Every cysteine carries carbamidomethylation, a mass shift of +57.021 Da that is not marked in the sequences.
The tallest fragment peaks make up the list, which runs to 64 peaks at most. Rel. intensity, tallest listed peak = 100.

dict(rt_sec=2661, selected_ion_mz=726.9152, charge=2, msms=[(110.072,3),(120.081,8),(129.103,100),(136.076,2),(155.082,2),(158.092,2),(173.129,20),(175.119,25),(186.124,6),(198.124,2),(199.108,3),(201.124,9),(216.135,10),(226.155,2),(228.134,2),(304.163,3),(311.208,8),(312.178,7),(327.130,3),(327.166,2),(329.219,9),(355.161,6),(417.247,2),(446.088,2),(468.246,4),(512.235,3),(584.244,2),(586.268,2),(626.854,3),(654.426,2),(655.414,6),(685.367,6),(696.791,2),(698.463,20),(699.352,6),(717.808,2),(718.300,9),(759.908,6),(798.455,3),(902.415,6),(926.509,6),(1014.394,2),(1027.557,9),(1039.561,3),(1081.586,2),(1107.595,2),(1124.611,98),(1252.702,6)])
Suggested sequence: SLKPTQLTFYVR (99%)
Explained intensity: 49%; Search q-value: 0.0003; Protein: T-cell activation inhibitor, mitochondrial (TCAIM, Q8N3R3); Protein positions: 79-90; Observed mass: 1451.816 Da; Residues whose order the peaks leave open: S1-L2, T8-V11
Interpreted peaks: 175.119 is y1+, 685.367 is y5+, 798.455 is y6+, 926.509 is y7+, 1027.557 is y8+, 1124.611 is y9+, 1252.702 is y10+, 626.854 is y10++, 201.124 is b2+, 329.219 is b3+, 158.092 is y1-NH3+, 311.208 is b3-H2O+, 173.129 is a2+, 199.108 is internal PT, 226.155 is internal KP, 327.166 is internal PTQ, 120.081 is imm(F), 136.076 is imm(Y)

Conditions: Experimental condition: material: SDS-PAGE gel band of immunoprecipitate; treatment: immunoprecipitation with monoclonal antibody; extract: antibody pull-down, in-gel digest. Enzyme: trypsin. Tandem mass spectra were obtained by HCD.